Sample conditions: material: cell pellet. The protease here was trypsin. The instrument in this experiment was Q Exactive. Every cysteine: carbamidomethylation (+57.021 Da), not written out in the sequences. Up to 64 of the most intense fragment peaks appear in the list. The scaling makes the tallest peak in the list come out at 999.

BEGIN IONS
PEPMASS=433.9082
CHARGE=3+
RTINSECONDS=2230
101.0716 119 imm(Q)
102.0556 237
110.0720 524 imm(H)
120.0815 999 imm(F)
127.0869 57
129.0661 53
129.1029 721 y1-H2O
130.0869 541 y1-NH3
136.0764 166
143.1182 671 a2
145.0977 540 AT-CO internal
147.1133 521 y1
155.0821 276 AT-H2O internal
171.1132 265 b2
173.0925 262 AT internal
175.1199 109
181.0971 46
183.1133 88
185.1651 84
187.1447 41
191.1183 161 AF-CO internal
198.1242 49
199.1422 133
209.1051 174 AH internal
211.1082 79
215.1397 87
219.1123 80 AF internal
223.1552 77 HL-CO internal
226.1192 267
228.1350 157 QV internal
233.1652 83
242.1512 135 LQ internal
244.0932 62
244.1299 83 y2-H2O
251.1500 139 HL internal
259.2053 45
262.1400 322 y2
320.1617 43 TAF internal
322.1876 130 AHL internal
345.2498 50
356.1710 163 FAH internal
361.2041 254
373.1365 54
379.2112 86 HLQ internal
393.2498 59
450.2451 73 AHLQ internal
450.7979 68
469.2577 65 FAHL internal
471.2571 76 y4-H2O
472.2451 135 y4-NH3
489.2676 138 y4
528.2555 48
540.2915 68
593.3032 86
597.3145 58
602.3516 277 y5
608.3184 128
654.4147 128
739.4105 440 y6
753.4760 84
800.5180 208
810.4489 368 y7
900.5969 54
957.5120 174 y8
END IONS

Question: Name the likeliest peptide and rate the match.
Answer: VATAFAHLQVDK
Confidence: 0.99

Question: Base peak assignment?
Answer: The peak at m/z 120.0815 is the ion imm(F), which here means the immonium ion of phenylalanine.

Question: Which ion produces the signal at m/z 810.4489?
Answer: Peak at m/z 810.4489, assigned y7: the last 7 residues (AHLQVDK), charge 1+.